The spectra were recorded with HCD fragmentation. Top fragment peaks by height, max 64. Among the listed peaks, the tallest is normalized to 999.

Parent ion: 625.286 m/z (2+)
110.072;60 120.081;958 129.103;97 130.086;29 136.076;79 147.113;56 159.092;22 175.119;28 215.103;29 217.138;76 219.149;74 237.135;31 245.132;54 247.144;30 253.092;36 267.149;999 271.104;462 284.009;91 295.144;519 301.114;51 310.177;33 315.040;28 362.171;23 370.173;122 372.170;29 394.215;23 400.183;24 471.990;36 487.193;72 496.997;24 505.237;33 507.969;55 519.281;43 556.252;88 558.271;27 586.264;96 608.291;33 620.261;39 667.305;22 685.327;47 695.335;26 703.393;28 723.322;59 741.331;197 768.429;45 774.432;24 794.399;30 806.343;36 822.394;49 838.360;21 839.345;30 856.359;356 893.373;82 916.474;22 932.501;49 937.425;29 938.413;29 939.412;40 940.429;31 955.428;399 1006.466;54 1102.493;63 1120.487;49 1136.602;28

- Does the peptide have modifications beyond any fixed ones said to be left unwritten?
  No, there is none to report.

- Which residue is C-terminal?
  Aspartate, D.

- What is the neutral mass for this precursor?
  M = (m/z − 1.00728) × 2 = 1248.557 Da.

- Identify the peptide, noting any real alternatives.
  #1 FFVDGQWVHD, probability 99%

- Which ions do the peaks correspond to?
  267.15,a2
120.08,imm F
295.14,b2
271.10,y2
955.43,y8
856.36,y7
741.33,y6
370.17,y3
556.25,y4
219.15,FV-CO internal
487.19,DGQW internal
1102.49,y9
110.07,imm H
723.32,y6-H2O
301.11,DGQ internal
253.09,y2-H2O
237.14,VH internal
247.14,FV internal
937.43,y8-H2O
372.17,GQW internal
215.10,VD internal
400.18,VDGQ internal
362.17,FVD internal
394.22,b3
159.09,imm W